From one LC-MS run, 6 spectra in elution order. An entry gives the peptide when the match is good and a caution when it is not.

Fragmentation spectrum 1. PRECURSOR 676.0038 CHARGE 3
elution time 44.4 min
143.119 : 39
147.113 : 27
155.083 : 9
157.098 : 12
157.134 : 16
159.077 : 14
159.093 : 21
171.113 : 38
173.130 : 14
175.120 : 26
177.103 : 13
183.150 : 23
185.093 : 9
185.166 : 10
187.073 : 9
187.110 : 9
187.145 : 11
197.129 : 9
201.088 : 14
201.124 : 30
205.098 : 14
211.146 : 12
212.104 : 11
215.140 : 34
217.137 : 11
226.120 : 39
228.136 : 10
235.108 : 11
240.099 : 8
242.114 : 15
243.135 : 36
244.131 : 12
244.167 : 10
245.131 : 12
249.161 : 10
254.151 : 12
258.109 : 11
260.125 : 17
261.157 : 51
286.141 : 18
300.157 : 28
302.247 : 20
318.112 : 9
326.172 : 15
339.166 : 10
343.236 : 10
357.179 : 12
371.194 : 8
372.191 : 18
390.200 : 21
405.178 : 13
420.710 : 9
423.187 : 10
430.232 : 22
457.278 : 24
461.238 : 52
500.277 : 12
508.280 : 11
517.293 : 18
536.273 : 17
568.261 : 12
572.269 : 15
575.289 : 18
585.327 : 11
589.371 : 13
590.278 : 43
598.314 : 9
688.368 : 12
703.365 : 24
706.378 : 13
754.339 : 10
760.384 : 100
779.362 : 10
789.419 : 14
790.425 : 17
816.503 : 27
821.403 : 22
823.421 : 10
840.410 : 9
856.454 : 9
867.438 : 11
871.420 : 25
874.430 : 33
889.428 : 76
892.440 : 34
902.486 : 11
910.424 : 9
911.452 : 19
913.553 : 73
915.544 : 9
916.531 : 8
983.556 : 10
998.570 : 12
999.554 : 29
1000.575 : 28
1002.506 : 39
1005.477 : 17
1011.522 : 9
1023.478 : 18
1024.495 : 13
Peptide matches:
- TGTYIGIDAMLEGLEAENK at M+1: near certain, 99%
Fragment matches: 147.113 y1, 159.077 b2, 242.114 b3-18, 244.131 y2-17, 260.125 b3, 261.157 y2, 286.141 internal-GID, 300.157 internal-IDA, 318.112 internal-DAM, 357.179 internal-GIDA, 371.194 internal-GLEA, 372.191 y3-18, 390.200 y3, 405.178 b4-18, 423.187 b4, 461.238 y4, 508.280 a5, 536.273 b5, 572.269 y5-18, 575.289 b6-18, 590.278 y5, 688.368 b7-18, 703.365 y6, 706.378 b7, 760.384 y7, 821.403 b8, 871.420 y8-18, 874.430 b9-18, 889.428 y8, 892.440 b9, 1002.506 y9, 1005.477 b10-18, 1023.478 b10

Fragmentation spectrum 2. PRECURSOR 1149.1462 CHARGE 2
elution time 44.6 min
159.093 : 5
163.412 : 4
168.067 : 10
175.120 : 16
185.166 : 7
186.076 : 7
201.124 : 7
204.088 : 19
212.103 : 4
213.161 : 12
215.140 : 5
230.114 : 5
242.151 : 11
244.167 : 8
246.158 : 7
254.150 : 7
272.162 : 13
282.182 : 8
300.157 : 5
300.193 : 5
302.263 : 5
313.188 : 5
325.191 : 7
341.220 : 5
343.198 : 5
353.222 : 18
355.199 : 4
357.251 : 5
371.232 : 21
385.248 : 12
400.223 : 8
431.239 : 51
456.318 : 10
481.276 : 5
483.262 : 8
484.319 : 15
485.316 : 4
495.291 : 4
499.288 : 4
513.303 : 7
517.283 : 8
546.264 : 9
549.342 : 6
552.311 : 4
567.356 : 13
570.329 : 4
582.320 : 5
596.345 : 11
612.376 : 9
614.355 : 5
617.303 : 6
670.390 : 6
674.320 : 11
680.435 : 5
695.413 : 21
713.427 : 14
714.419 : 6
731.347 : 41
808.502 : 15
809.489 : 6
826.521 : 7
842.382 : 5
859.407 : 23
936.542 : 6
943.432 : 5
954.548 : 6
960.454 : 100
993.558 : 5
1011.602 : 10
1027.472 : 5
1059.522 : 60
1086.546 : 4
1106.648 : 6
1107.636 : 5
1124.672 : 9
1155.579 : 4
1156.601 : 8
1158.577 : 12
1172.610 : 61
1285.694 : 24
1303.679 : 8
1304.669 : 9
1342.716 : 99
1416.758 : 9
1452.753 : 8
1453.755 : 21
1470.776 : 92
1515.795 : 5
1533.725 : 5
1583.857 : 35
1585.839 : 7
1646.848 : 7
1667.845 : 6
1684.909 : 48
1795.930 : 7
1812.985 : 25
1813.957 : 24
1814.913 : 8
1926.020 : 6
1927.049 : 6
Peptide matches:
- VLSALQTIQGLLVTQGGAN[Deamidated]GQAR at M+1: very likely, 90%
Protein: Angiotensinogen (AGT, F6W4R2)
Fragment matches: 175.120 y1, 185.166 a2, 201.124 internal-LS, 212.103 internal-QT-18, 213.161 b2, 215.140 internal-TI, 230.114 internal-QT, 242.151 internal-LQ, 246.158 y2, 254.150 internal-LSA-18, 272.162 internal-LSA, 282.182 b3-18, 300.193 b3, 313.188 internal-ALQ, 325.191 internal-LQT-18, 343.198 internal-LQT, 353.222 b4-18, 371.232 b4, 385.248 internal-LSAL, 400.223 internal-SALQ, 431.239 y4, 456.318 a5, 484.319 b5, 546.264 y5, 612.376 b6, 617.303 y6, 674.320 y7, 695.413 b7-18, 713.427 b7, 731.347 y8, 808.502 b8-18, 809.489 b8-17, 842.382 y9-17, 859.407 y9, 943.432 y10-17, 960.454 y10, 1059.522 y11, 1107.636 b11-17, 1124.672 b11, 1155.579 y12-17, 1172.610 y12, 1285.694 y13, 1342.716 y14, 1452.753 y15-18, 1453.755 y15-17, 1470.776 y15, 1583.857 y16, 1684.909 y17, 1795.930 y18-17, 1812.985 y18

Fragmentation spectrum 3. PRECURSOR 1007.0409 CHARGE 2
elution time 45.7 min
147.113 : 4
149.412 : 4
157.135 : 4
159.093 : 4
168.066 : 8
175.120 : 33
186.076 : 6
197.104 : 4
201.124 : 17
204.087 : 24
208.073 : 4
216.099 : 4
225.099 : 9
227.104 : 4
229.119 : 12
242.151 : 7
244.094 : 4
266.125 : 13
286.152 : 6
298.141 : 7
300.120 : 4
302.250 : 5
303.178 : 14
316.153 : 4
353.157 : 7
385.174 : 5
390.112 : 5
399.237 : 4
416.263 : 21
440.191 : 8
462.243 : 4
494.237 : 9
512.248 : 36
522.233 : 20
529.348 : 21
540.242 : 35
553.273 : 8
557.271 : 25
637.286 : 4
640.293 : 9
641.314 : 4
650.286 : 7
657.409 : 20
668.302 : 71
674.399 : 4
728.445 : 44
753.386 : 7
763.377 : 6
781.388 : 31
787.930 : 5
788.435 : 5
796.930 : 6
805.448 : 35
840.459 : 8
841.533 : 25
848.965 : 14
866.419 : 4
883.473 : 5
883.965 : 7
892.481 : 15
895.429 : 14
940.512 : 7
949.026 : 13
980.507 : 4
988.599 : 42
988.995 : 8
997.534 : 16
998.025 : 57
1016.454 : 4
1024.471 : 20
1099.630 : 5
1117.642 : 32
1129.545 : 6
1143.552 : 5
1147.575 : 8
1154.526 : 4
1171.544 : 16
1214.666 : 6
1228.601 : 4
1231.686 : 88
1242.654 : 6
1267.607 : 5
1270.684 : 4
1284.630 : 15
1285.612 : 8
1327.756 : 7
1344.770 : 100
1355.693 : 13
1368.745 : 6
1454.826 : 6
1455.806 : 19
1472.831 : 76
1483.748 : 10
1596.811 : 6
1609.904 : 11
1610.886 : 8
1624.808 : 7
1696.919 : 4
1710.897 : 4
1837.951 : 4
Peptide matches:
- DLSSHQLNEFLAQLLQR at M+1: near certain, 99%
Fragment matches: 175.120 y1, 197.104 internal-SH-28, 201.124 a2, 216.099 internal-NE-28, 225.099 internal-SH, 229.119 b2, 242.151 internal-QL, 244.094 internal-NE, 266.125 internal-HQ, 286.152 y2-17, 298.141 b3-18, 303.178 y2, 316.153 b3, 353.157 internal-SHQ, 385.174 b4-18, 399.237 y3-17, 416.263 y3, 440.191 internal-SSHQ, 512.248 a5, 522.233 b5-18, 529.348 y4, 540.242 b5, 650.286 b6-18, 657.409 y5, 668.302 b6, 728.445 y6, 763.377 b7-18, 781.388 b7, 796.930 y13-17^2, 805.448 y13^2, 840.459 y14-17^2, 841.533 y7, 848.965 y14^2, 883.473 y15-18^2, 883.965 y15-17^2, 892.481 y15^2, 895.429 b8, 940.512 y16-17^2, 949.026 y16^2, 988.599 y8, 997.534 precursor-18^2, 998.025 precursor-17^2, 1024.471 b9, 1099.630 y9-18, 1117.642 y9, 1143.552 a10, 1154.526 b10-17, 1171.544 b10, 1214.666 y10-17, 1231.686 y10, 1267.607 b11-17, 1284.630 b11, 1344.770 y11, 1454.826 y12-18, 1455.806 y12-17, 1472.831 y12, 1596.811 b14, 1696.919 y14, 1837.951 b16

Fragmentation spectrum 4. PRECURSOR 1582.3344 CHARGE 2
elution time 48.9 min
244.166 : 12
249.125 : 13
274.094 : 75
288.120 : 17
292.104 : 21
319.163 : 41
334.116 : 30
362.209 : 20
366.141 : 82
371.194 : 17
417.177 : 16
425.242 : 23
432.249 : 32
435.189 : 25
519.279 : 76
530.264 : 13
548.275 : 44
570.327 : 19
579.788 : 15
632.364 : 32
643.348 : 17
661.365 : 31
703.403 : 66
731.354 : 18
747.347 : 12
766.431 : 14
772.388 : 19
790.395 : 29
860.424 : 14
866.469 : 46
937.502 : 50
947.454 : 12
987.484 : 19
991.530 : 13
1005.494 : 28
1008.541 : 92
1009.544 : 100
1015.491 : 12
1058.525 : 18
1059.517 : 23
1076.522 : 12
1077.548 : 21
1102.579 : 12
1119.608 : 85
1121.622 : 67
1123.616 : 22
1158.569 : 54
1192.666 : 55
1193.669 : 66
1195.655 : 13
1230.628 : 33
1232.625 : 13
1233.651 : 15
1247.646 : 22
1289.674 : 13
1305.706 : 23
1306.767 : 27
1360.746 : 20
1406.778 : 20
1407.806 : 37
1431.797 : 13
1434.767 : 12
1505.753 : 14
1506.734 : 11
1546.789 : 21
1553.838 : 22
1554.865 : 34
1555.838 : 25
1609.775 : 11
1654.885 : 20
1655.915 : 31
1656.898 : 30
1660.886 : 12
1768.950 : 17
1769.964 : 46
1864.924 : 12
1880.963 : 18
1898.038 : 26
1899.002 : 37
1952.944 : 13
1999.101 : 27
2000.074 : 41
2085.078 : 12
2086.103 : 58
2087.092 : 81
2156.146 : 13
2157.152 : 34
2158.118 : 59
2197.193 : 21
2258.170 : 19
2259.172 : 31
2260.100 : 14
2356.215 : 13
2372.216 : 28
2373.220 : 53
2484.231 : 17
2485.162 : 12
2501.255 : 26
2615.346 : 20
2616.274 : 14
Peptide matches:
- ADTFLLENTASTQN[Deamidated]TFTLAIAAYALSLGDK at M+2: likely, 65%
- ADTFLLENTASTQ[Deamidated]NTFTLAIAAYALSLGDK at M+2: long shot, 15%
- ADTFLLENTASTQNTFTLAIAAYALSLGDK at M+3: long shot, 10%
The extra dalton could be deamidation or an isotope peak.
Protein: Complement C5 (C5, A0A9L0RMF3)
Fragment matches, taking the likeliest candidate: 288.120 b3, 319.163 y3, 362.209 internal-TFL, 417.177 b4-18, 432.249 y4, 435.189 b4, 519.279 y5, 530.264 b5-18, 548.275 b5, 632.364 y6, 643.348 b6-18, 661.365 b6, 703.403 y7, 772.388 b7-18, 790.395 b7, 866.469 y8, 937.502 y9, 987.484 b9-18, 991.530 y10-17, 1005.494 b9, 1008.541 y10, 1009.544 y10+i, 1058.525 b10-18, 1059.517 b10-17, 1076.522 b10, 1121.622 y11, 1192.666 y12, 1193.669 y12+i, 1406.778 y14, 1769.964 y17, 1880.963 y18-17, 1952.944 b18-17, 2086.103 y20, 2087.092 y20+i, 2258.170 y22, 2259.172 y22+i, 2372.216 y23, 2373.220 y23+i, 2484.231 y24-17, 2501.255 y24

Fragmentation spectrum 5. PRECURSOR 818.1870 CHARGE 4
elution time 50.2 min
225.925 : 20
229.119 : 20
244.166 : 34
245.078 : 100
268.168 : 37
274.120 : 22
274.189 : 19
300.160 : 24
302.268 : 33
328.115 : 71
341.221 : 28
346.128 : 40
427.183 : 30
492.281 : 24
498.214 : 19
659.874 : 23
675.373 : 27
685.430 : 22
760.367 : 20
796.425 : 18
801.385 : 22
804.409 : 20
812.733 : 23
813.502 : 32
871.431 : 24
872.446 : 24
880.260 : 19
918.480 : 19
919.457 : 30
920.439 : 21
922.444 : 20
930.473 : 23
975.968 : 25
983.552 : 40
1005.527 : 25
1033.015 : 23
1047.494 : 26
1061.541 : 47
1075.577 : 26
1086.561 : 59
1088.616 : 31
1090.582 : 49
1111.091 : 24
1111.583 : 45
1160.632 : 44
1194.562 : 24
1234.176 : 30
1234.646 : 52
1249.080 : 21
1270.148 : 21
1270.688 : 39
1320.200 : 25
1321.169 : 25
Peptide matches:
- DETVALTAFVVIALHHGLSVFQDEGTQELK at M+2: very likely, 90%
Protein: C4a anaphylatoxin (LOC100059239, A0A9L0R7H5)
Fragment matches: 245.078 b2, 328.115 b3-18, 346.128 b3, 427.183 b4-18, 498.214 b5-18, 675.373 y6, 801.385 b8, 804.409 y7, 930.473 b9-18, 1047.494 y9, 1061.541 y19^2, 1111.091 b21^2, 1160.632 y21^2, 1194.562 y10, 1234.176 y22^2, 1320.200 y24^2

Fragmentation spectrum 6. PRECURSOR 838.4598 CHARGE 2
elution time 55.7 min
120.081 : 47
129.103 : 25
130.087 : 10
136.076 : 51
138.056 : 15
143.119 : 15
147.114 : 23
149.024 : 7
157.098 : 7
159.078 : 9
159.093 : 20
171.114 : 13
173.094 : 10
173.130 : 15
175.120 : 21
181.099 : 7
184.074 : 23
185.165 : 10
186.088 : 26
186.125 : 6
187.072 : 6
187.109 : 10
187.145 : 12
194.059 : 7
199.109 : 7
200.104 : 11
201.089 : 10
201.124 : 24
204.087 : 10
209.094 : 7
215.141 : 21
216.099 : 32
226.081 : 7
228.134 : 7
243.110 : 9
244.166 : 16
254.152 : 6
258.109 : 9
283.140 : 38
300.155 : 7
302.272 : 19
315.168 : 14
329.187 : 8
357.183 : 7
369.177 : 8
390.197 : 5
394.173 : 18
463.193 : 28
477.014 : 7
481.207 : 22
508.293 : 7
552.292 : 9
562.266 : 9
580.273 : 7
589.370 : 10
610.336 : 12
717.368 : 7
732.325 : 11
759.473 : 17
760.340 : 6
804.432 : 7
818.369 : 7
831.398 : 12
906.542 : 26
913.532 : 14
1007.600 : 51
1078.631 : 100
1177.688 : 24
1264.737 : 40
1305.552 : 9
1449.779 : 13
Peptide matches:
- EPGQSVATFAVTSLLR: likely, 75%
Fragment matches: 120.081 imm(F), 175.120 y1, 199.109 a2, 209.094 b2-18, 283.140 internal-PGQ, 315.168 internal-QSV, 394.173 b4-18, 481.207 b5-18, 580.273 b6-18, 589.370 y5, 759.473 y7, 906.542 y8, 1007.600 y9, 1078.631 y10, 1177.688 y11, 1264.737 y12

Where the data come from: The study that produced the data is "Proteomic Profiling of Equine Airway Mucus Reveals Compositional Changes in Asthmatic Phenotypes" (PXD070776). Sampled organism(s): Equus caballus. The sample: material: airway mucus from bronchoalveolar lavage fluid; extract: Alcian Blue precipitated mucus pellet, FASP tryptic digest. The protease used was trypsin. Fragmentation: HCD; instrument: Q Exactive HF.